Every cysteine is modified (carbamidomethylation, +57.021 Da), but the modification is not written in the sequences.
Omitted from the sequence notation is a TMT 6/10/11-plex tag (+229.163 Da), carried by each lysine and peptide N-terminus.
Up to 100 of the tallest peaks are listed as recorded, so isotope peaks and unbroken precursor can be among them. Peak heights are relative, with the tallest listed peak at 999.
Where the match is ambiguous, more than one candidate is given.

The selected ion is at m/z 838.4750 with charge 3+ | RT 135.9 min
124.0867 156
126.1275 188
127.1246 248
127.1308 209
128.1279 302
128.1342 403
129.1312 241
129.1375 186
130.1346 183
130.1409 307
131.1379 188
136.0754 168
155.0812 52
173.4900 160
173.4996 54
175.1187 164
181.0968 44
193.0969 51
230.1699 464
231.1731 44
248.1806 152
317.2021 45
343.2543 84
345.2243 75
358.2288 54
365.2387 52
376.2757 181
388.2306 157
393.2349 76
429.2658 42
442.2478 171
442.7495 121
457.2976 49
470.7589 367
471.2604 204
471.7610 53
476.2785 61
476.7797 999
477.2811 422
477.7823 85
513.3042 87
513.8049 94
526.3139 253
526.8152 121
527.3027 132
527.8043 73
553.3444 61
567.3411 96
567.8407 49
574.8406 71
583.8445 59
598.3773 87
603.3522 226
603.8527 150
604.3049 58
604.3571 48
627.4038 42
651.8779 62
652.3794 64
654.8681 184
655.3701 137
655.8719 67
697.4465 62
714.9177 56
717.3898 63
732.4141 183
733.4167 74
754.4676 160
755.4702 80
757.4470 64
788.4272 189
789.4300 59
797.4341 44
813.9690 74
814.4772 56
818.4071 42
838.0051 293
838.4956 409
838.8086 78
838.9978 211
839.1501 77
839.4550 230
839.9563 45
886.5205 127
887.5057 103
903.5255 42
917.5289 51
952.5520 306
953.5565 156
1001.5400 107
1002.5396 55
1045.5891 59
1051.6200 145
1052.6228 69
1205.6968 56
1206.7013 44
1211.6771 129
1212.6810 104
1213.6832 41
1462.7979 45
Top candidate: SKYDVPGPPLNVAITDVNR
ID confidence: 0.99
Other possibilities: -
Calculated monoisotopic mass: 2512.4055 Da; Error: -0.9 ppm; Share of listed intensity explained: 60%
Annotation:
126.13 → reporter ion
127.12 → reporter ion
127.13 → reporter ion
128.13 → reporter ion
128.13 → reporter ion
129.13 → reporter ion
129.14 → reporter ion
130.13 → reporter ion
130.14 → reporter ion
131.14 → reporter ion
136.08 → immonium Y
155.08 → internal PG
175.12 → y1
230.17 → whole tag
231.17 → whole tag+i
317.20 → b1
388.23 → y3
476.78 → b4(2+)
477.28 → b4(2+)+i
477.78 → b4(2+)+2i
526.31 → b5(2+)
526.82 → b5(2+)+i
574.84 → b6(2+)
603.35 → b7(2+)
603.85 → b7(2+)+i
604.30 → y5
604.36 → b7(2+)+2i
651.88 → b8(2+)
652.38 → b8(2+)+i
654.87 → y12(2+)
655.37 → y12(2+)+i
655.87 → y12(2+)+2i
717.39 → y6
788.43 → y7
789.43 → y7+i
813.97 → b11(2+)
814.48 → b11(2+)+i
952.55 → b4
953.56 → b4+i
1001.54 → y9
1002.54 → y9+i
1051.62 → b5
1052.62 → b5+i
1205.70 → b7
1206.70 → b7+i
1211.68 → y11
1212.68 → y11+i
1213.68 → y11+2i
1462.80 → y14

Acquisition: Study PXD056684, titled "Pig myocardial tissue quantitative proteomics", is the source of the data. Sampled organism(s): Sus scrofa domesticus. Recorded for this sample: strain: Large White; material: myocardial tissue. Proteins were subjected to digestion with trypsin. Instrument used: Orbitrap Fusion. Fragmentation used: HCD.